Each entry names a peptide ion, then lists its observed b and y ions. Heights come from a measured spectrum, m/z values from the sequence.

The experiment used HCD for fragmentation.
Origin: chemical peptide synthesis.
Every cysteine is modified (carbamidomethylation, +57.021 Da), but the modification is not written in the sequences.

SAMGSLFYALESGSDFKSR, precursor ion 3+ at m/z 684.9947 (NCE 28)
159.076 28 b2
175.119 3 y1
262.151 4 y2
269.161 1 y4²⁺
290.117 4 b3
347.138 4 b4
390.246 3 y3
398.701 1 y7²⁺
434.170 2 b5
442.217 5 y8²⁺
506.738 4 y9²⁺
537.314 9 y4
563.280 10 y10²⁺
598.799 14 y11²⁺
652.341 4 y5
680.331 36 y12²⁺
694.323 1 b7
739.373 4 y6
753.865 47 y13²⁺
796.395 15 y7
810.407 23 y14²⁺
853.923 25 y15²⁺
882.434 100 y16²⁺
883.427 63 y8
947.954 61 y17²⁺
983.472 3 y18²⁺
1012.469 23 y9
1125.553 14 y10
1196.591 16 y11
1359.654 8 y12
1506.722 2 y13

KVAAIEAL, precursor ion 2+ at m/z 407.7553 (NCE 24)
132.102 90 y1
203.139 60 y2
228.171 3 b2
242.168 1 b5²⁺
299.208 5 b3
306.689 16 b6²⁺
332.182 8 y3
342.208 8 b7²⁺
370.245 11 b4
445.266 2 y4
483.329 40 b5
516.303 1 y5
587.340 1 y6
612.372 100 b6
683.409 96 b7

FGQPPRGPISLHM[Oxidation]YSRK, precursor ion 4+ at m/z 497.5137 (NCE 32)
147.113 3 y1
205.097 19 b2
303.214 1 y2
333.156 10 b3
350.676 2 y5²⁺
390.246 4 y3
416.557 1 y10³⁺
419.205 19 y6²⁺
475.747 4 y7²⁺
487.598 2 y12³⁺
519.263 7 y8²⁺
519.949 8 y13³⁺
552.300 100 y14³⁺
553.309 25 y4
575.805 2 y9²⁺
594.986 7 y15³⁺
613.993 66 y16³⁺
624.332 1 y10²⁺
644.352 2 b12²⁺
652.843 2 y11²⁺
683.362 2 b6
700.345 17 y5
730.893 1 y12²⁺
740.384 1 b7
779.420 4 y13²⁺
827.946 22 y14²⁺
837.404 6 y6
950.488 1 y7
1037.520 1 y8
1037.553 1 b10

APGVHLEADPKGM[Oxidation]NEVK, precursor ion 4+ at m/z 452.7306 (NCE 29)
147.113 6 y1
169.097 2 b2
246.181 9 y2
352.690 5 b7²⁺
388.208 1 b8²⁺
411.213 7 y7²⁺
445.722 6 b9²⁺
449.559 1 y12³⁺
459.739 100 y8²⁺
462.246 1 b5
489.267 1 y4
495.245 1 y13³⁺
517.253 1 y9²⁺
547.275 4 y15³⁺
552.771 2 y10²⁺
558.296 2 b11²⁺
579.626 9 y16³⁺
617.293 3 y11²⁺
673.835 2 y12²⁺
693.324 13 y6
704.373 3 b7
742.364 2 y13²⁺
775.410 1 b8
820.409 8 y15²⁺
821.419 5 y7
918.471 1 y8

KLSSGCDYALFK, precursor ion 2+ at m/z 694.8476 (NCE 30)
147.113 70 y1
242.186 30 b2
294.181 69 y2
407.265 24 y3
478.302 14 y4
491.719 12 b9²⁺
630.800 11 y11²⁺
633.302 8 b6
641.366 28 y5
748.329 18 b7
756.393 13 y6
916.423 14 y7
973.445 18 y8
982.430 30 b9
1060.477 22 y9
1095.514 46 b10
1147.509 100 y10
1242.582 21 b11
1260.593 43 y11